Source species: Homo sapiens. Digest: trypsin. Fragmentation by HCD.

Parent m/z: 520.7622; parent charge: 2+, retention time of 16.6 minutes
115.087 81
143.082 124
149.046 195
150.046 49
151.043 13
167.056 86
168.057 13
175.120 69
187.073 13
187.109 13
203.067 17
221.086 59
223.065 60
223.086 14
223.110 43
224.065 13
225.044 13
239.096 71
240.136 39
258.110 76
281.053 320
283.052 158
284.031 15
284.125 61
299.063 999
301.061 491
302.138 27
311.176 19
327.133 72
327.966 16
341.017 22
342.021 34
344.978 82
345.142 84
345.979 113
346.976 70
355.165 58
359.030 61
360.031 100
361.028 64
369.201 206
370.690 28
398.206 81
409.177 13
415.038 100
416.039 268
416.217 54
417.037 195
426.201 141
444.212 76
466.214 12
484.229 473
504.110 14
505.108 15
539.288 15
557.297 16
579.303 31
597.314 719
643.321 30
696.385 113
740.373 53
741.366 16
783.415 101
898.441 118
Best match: AADSVLN[+0.9840]GHR, 99%
Modifications: deamidation on N7
Calculated mass: 1039.5047 Da
Backbone bonds with an ion: 7 of 9
Neutral mass: 1039.510 Da
Order not shown by the fragments: G8-H9
Identified fragments: 597.314 = y5, 484.229 = y4, 369.201 = y3, 426.201 = b5-H2O, 143.082 = b2, 898.441 = y8, 696.385 = y6, 783.415 = y7, 345.142 = b4, 115.087 = a2, 444.212 = b5, 258.110 = b3, 327.133 = b4-H2O, 175.120 = y1, 284.125 = int(DSV-H2O), 416.217 = a5, 302.138 = int(DSV), 557.297 = b6, 539.288 = b6-H2O